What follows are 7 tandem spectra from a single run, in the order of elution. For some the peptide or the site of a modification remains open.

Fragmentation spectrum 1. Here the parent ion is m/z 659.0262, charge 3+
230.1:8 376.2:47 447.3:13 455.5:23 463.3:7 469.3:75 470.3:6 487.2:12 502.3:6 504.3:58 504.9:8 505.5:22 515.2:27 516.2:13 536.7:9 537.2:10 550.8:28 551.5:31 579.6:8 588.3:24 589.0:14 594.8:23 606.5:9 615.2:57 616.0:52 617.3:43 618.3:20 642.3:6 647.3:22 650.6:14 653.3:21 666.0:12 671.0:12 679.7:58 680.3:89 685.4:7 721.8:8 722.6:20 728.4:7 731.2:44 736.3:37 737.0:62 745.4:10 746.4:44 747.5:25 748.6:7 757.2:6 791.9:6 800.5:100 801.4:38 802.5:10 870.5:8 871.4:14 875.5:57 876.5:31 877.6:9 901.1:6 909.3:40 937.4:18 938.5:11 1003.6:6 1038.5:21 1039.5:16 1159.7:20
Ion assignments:
- y1 +K[+229.1629], 376.2
- y2 +Q, 504.3
- y3 +L, 617.3
- y4 +E, 746.4
- y5 +E, 875.5
- y6 +Y, 1038.5
- y7(2+) +H, 588.3
- y10(2+) +VAD, 731.2
- b3 +[+229.1629]-LGD, 515.2
- b5 +VA, 685.4
- b7 +DH, 937.4
- b7(2+), 469.3
- b8(2+) +Y, 550.8
- b9(2+) +E, 615.2
- b10(2+) +E, 679.7
- b11(2+) +L, 736.3
- b12(2+) +Q, 800.5
- y4-H2O, 728.4
- y10-H2O(2+), 721.8
- b10-H2O(2+), 671.0
- a3 or y2-NH3, 487.2
- p-H2O(3+), 653.3
- b3 isotope, 516.2
- y3 isotope, 618.3
- y4 isotope, 747.5
- y5 isotope, 876.5
- b7 isotope, 938.5
- y6 isotope, 1039.5
Match: [+229.1629]-LGDVADHYEELQK[+229.1629] (confidence 99%)
Mods: a TMT 6/10/11-plex tag on the N-terminus and a TMT 6/10/11-plex tag on K13
Chemical formula: C82[13C]8H141N19[15N]2O28
Bond coverage: 9 of 12
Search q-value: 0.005

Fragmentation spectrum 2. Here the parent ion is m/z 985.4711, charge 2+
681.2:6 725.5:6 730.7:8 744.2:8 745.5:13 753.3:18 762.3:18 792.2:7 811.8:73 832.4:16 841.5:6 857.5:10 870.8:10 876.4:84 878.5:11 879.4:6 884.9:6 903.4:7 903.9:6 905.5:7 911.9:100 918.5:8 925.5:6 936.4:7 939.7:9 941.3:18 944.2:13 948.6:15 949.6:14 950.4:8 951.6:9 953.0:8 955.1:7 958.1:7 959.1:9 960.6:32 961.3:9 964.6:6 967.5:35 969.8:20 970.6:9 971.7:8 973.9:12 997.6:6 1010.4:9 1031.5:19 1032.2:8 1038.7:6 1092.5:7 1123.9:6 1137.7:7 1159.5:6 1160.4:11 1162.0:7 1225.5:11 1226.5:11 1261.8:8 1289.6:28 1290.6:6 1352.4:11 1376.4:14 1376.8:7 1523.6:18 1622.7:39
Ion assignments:
- y6, 681.2
- y9 +AEE, 1010.4
- y11 +SQ, 1225.5
- b5, 745.5
- b6 +S, 832.4
- b8 +QA, 1031.5
- b9 +E, 1160.4
- b10 +E, 1289.6
- b12 +SF, 1523.6
- b13 +V, 1622.7
- y7-H2O, 792.2
- b10 isotope, 1290.6
Match: [+229.1629]-SQ[+0.9840]DLASQAEESFVEAE (confidence 90%)
Mods: a TMT 6/10/11-plex tag on the N-terminus and deamidation on Q2
Chemical formula: C80[13C]4H129N18[15N]O35
Bond coverage: 8 of 15
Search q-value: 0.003

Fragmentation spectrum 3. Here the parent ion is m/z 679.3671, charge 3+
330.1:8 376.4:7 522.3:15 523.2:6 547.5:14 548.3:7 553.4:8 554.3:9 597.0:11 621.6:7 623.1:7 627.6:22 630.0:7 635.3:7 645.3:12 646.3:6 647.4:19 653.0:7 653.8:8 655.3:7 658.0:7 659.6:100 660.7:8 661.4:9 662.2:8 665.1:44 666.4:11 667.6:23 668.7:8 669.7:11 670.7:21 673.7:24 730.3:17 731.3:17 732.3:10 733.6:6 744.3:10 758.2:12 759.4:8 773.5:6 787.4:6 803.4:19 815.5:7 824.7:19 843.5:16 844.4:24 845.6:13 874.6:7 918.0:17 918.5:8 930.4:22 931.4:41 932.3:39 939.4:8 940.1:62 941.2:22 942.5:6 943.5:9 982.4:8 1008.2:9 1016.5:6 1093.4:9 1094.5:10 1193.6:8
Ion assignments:
- y4, 522.3
- y5 +H, 659.6
- y5(2+), 330.1
- y6 +A, 730.3
- y7 +L, 843.5
- y8 +V, 942.5
- y9(2+) +Y, 553.4
- y13(2+), 731.3
- b4, 645.3
- b6 +IG, 815.5
- b7 +D, 930.4
- b8 +Y, 1093.4
- b8(2+), 547.5
- b9(2+) +V, 597.0
- b10(2+) +L, 653.8
- b14(2+), 874.6
- b15(2+) +L, 931.4
- y4 isotope, 523.2
- b4 isotope, 646.3
- y5 isotope, 660.7
Match: [+229.1629]-ESQAIGDYVLAHAYLR via the M+1 peak (confidence 75%) / [+229.1629]-ESQ[+0.9840]AIGDYVLAHAYLR (confidence 20%)
The extra dalton could be deamidation or an isotope peak.

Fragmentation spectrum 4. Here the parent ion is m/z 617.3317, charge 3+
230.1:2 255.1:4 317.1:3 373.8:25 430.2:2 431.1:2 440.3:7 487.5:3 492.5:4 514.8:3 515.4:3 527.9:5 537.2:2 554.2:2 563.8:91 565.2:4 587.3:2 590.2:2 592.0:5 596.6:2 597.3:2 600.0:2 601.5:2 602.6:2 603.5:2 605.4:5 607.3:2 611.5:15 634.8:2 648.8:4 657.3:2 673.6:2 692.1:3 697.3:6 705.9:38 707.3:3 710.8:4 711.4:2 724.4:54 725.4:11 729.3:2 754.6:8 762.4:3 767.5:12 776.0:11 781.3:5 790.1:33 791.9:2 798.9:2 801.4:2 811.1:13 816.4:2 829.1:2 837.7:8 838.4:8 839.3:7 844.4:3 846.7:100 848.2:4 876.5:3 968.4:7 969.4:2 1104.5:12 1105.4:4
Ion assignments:
- y4, 440.3
- y5 +N, 554.2
- y7 +GI, 724.4
- y13(2+), 710.8
- y14(2+) +L, 767.5
- b1 +[+229.1629]-S, 317.1
- b2 +L, 430.2
- b5 +GQF, 762.4
- b6 +N, 876.5
- b8(2+) +LD[+21.9819], 563.8
- b11(2+) +GIN, 705.9
- b12(2+) +P, 754.6
- b13(2+) +A, 790.1
- b14(2+) +P, 838.4
- y2-NH3, 255.1
- p-H2O(3+), 611.5
- y7 isotope, 725.4
Match: [+229.1629]-SLGQFNLDGINPAPR, carrying a sodium ion in place of a proton (+21.982 Da) at an undetermined site (confidence 90%)

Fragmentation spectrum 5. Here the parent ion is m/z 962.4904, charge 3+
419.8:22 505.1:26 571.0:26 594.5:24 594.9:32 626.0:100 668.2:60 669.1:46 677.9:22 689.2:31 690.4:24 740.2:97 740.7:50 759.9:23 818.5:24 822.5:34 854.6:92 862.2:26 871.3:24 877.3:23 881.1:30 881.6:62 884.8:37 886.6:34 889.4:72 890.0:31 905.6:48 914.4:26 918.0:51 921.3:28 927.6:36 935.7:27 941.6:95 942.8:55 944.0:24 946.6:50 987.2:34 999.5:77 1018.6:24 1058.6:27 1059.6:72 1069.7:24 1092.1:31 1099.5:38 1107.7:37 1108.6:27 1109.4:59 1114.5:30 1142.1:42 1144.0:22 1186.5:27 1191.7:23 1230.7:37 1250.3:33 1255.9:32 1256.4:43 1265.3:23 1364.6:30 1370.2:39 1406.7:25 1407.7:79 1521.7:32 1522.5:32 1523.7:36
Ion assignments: no ion series assigned
Match: none found

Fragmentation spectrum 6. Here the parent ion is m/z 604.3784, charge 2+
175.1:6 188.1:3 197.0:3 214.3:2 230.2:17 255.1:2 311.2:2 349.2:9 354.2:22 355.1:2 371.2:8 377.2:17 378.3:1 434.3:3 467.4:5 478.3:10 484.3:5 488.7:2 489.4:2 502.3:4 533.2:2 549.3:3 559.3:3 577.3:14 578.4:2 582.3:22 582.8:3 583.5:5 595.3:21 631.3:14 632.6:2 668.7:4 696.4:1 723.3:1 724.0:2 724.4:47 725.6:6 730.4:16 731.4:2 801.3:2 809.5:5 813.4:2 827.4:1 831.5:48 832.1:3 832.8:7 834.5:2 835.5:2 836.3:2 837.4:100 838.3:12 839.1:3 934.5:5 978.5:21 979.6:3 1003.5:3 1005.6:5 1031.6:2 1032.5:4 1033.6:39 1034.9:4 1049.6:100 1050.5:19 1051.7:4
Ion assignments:
- y1 +R, 175.1
- y3 +PV, 371.2
- y4 +L, 484.3
- y5 +F, 631.3
- y6 +V, 730.4
- y7 +T, 831.5
- b1 +[+229.1629]-F, 377.2
- b2 +T, 478.3
- b3 +V, 577.3
- b4 +F, 724.4
- b5 +L, 837.4
- b6 +P, 934.5
- b7 +V, 1033.6
- y3-NH3, 354.2
- b3-H2O, 559.3
- a1, 349.2
- a3, 549.3
- a5, 809.5
- a7, 1005.6
- p-H2O(2+), 595.3
- y3-NH3 isotope, 355.1
- b1 isotope, 378.3
- b3 isotope, 578.4
- b4 isotope, 725.6
- y6 isotope, 731.4
- b5 isotope, 838.3
Match: [+229.1629]-FTVFLPVR (confidence 99%)
Mods: a TMT 6/10/11-plex tag on the N-terminus
Chemical formula: C57[13C]4H95N12[15N]O12
Bond coverage: 7 of 7
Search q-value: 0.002

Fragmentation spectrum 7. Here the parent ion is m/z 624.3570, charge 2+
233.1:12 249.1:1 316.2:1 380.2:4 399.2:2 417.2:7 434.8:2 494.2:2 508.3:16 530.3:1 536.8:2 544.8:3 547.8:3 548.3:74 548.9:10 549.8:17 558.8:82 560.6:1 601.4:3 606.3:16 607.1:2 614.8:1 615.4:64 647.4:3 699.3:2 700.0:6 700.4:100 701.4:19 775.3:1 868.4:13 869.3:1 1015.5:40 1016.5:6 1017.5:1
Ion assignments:
- y2 +TL, 233.1
- y3 +F, 380.2
- y5 +PA, 548.3
- y6 +V, 647.4
- b3 +[+229.1629]-GWQ, 601.4
- b4 +V, 700.4
- b6 +PA, 868.4
- b7 +F, 1015.5
- p-H2O(2+), 615.4
- b4 isotope, 701.4
- b6 isotope, 869.3
- b7 isotope, 1016.5
Match: [+229.1629]-GWQVPAFTL (confidence 99%)
Mods: a TMT 6/10/11-plex tag on the N-terminus
Chemical formula: C58[13C]4H91N12[15N]O14
Bond coverage: 4 of 8
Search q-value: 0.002

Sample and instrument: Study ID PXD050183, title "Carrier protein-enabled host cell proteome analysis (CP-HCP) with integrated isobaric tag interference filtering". The material is from Escherichia coli. Recorded for this sample: strain: DH5-alpha; material: cell lysate digest; medium: LB broth. The proteins had been digested by trypsin. The mass spectrometer used was Orbitrap Fusion, with CID as the fragmentation method. Low-resolution MS/MS; allow 0.5 m/z on fragment masses.